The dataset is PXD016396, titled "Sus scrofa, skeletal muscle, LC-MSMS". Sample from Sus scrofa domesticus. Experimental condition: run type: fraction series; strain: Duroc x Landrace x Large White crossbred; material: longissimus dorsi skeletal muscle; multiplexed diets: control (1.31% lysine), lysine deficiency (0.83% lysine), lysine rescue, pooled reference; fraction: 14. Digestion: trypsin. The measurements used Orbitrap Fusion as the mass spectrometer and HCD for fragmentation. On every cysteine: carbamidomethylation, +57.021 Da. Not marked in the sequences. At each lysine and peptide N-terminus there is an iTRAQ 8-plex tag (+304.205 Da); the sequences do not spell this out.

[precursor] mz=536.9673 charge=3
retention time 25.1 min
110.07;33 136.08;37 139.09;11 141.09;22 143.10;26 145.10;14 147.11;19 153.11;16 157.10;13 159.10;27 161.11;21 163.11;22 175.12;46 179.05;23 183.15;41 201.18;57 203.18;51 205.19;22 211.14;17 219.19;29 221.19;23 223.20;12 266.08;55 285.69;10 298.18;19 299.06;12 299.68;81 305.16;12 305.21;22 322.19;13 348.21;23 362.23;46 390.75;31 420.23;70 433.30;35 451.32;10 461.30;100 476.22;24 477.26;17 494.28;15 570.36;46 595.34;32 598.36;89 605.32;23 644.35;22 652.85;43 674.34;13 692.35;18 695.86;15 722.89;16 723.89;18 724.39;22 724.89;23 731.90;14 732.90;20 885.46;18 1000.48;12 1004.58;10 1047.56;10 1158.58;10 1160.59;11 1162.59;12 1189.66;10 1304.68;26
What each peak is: 175.12 -> y1, 322.19 -> y2, 1004.58 -> y5, 1189.66 -> y7, 595.34 -> y7++, 420.23 -> b1, 477.26 -> b2, 605.32 -> b3, 692.35 -> b4, 644.35 -> b6++, 305.16 -> y2-NH3, 494.28 -> y5-NH3++, 674.34 -> b4-H2O, 136.08 -> Y immonium
Best hit: DGQSYKFR
Confidence: near certain
Calculated mass: 1607.8881 Da; Matched intensity: 20%; Backbone bonds with an ion: 6 of 7; Precursor neutral mass: 1607.880 Da; Residues the ladder does not order: Y5-K6